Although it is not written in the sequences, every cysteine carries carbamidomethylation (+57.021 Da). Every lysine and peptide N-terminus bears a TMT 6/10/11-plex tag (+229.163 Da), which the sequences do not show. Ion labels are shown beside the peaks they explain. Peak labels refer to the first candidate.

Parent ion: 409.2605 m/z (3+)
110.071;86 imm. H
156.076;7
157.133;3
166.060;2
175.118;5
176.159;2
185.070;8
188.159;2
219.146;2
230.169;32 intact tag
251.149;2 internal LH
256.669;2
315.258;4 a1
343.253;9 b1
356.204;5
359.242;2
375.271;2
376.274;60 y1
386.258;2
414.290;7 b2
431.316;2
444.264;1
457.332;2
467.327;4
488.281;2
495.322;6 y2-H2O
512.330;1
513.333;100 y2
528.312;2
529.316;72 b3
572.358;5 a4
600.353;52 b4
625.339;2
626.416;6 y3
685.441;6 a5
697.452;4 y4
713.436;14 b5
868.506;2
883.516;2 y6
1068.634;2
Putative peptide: LADALHK - very high, 99%
Mods: only the fixed ones
Formula: C50[13C]8H98N12[15N]2O14
Monoisotopic mass: 1224.7596 Da
Backbone bonds with an ion: 6 of 6
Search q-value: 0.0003
Protein: Chitinase domain-containing protein 1 (NEMVEDRAFT_v1g127721, A7SQL0)
Location: 162-168
Taxon: Nematostella vectensis
Precursor neutral mass: 1224.760 Da
Residues the ladder does not order: none

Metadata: The sample originates from Nematostella vectensis. Recorded for this sample: material: decellularized mesoglea (extracellular matrix). Protease: trypsin. Data were collected on Q Exactive.